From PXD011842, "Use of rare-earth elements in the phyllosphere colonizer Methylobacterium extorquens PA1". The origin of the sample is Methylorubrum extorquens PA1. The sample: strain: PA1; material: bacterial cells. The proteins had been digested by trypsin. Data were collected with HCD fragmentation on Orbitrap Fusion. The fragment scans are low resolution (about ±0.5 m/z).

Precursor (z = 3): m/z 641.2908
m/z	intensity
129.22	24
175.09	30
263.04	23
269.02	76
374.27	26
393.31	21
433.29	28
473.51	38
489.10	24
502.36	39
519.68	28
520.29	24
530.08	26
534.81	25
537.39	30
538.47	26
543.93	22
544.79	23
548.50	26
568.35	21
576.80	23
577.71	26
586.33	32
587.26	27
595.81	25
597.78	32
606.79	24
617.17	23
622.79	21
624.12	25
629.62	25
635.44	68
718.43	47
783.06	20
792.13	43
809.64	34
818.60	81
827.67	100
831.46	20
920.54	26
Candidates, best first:
  MHAC(cam)GHDGHTTMLVGAAR [0.99]
Modified residues: carbamidomethylation on C4
Formula: C77H124N28O24S3
Monoisotopic mass: 1920.8505 Da
Matched intensity: 50%
Cleavages seen: 9 of 17
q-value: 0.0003
Measured neutral mass: 1920.851 Da
Ions assigned:
175.09 → y1 +R
374.27 → y4 +GAA
473.51 → y5 +V
586.33 → y6 +L
818.60 → y8 +TM
792.13 → y15(2+)
827.67 → y16(2+) +A
597.78 → y17(3+) +H
269.02 → b2 +MH
502.36 → b9(2+)
568.35 → y6-H2O
548.50 → y11-H2O(2+)
783.06 → y15-H2O(2+)
543.93 → b10-H2O(2+)
635.44 → precursor-H2O(3+)